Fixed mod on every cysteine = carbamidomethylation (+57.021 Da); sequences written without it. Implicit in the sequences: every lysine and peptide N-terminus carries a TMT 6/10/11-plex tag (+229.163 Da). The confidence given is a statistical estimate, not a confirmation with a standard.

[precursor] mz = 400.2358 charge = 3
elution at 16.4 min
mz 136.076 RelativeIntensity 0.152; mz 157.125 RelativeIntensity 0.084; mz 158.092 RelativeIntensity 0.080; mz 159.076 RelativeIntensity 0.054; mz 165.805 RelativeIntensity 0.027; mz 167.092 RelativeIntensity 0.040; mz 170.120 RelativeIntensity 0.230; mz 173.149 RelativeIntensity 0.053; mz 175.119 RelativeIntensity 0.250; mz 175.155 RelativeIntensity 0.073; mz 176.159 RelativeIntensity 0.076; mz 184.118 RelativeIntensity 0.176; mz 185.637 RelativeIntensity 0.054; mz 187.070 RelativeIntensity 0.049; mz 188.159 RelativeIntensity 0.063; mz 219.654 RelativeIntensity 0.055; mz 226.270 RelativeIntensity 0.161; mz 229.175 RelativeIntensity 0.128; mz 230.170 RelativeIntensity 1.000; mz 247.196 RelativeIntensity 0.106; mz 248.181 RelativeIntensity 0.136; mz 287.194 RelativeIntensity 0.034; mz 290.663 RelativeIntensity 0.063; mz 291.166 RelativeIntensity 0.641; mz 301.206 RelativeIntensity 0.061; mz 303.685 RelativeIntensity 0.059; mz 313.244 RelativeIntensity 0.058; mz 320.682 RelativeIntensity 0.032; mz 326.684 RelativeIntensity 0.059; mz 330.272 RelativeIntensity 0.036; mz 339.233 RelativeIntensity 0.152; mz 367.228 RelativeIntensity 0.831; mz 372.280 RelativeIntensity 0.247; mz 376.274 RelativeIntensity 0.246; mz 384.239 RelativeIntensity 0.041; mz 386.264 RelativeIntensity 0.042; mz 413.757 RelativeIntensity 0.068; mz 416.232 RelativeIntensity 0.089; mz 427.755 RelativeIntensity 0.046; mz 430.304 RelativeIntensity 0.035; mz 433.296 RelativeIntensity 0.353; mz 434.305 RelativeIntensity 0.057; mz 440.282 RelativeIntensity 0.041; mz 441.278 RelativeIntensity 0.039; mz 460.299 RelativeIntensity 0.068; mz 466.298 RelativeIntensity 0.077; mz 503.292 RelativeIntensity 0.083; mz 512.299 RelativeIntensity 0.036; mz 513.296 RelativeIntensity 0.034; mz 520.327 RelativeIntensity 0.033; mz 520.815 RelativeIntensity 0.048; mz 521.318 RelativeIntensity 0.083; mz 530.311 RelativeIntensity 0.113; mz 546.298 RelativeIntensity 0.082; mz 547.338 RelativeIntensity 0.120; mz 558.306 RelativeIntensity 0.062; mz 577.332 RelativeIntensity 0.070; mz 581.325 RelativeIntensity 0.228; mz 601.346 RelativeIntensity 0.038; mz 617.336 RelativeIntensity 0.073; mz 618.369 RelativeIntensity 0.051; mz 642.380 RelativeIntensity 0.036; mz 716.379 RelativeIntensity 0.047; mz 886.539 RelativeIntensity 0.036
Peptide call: HVDANGK
Chance of being right: 99%
Other candidates: none in contention
Modified residues: only the fixed ones
Formula: C46[13C]8H89N13[15N]2O15
Monoisotopic mass: 1197.6872 Da
Precursor mass error: -1.3 ppm
Bonds covered: 6 of 6
Species: Homo sapiens
Precursor neutral mass: 1197.686 Da
Order not fixed by the main ion series: none
Ion assignments:
int(DA-CO) 159.076
b1++ 184.118
int(DA) 187.070
cleaved tag 230.170
b3++ 291.166
b4++ 326.684
a1 339.233
b1 367.228
y1 376.274
y2 433.296
b2 466.298
y3-NH3 530.311
y3 547.338
b3 581.325
y4-NH3 601.346
y4 618.369
y5-NH3 716.379

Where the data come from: This sample is of Homo sapiens origin. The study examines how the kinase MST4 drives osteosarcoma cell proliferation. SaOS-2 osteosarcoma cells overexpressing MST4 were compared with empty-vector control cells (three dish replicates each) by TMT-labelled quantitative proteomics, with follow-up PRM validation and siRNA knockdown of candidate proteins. Recorded for this sample: strain: SaOS-2; material: osteosarcoma cells; tmt mix: MST4 overexpression and empty vector control, three replicates each. Protease used: trypsin. Fragment spectra were generated by HCD and measured on Orbitrap Fusion.